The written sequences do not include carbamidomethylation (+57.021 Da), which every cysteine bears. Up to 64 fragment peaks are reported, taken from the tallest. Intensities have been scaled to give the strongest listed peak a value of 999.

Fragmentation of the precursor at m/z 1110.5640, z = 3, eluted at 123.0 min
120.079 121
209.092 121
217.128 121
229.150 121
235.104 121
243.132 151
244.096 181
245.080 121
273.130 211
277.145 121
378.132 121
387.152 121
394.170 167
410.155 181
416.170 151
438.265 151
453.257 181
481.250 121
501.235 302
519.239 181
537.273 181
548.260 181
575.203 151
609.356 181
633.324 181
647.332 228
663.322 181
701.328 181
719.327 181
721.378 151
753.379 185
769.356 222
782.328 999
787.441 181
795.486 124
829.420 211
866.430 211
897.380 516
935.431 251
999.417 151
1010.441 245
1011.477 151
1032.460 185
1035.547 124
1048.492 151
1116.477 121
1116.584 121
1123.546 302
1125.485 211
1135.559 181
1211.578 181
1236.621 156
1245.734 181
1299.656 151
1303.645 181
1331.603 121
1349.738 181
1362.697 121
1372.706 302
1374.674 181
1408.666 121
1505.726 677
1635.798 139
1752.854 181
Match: AGQAVDDFIDKLVPLLEPGDIIIDGGNSEYR, probability 90%
Modified residues: none | Theoretical neutral mass: 3328.6827 Da | Precursor error: -3.8 ppm | Matched intensity: 33% | Protein: 6-phosphogluconate dehydrogenase, decarboxylating (LOC109113850, A0A9R0APD6) | Location: 77-107 | Precursor neutral mass: 3328.670 Da | Order not fixed by the main ion series: A1-D10, K11-V13, P14-E17, G19-D20, G25-R31
Ions assigned: 120.079 (imm. F) | 378.132 (internal-DDF) | 609.356 (internal-PGDIII) | 753.379 (y14++) | 782.328 (y7) | 897.380 (y8) | 1010.441 (y9) | 1032.460 (b10) | 1123.546 (y10) | 1236.621 (y11) | 1372.706 (b13) | 1408.666 (y13) | 1505.726 (y14)

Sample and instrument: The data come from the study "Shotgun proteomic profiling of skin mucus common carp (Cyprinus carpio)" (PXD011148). The sample under study is from Cyprinus carpio. Peptides were generated by digestion with trypsin. Instrument = TripleTOF 5600.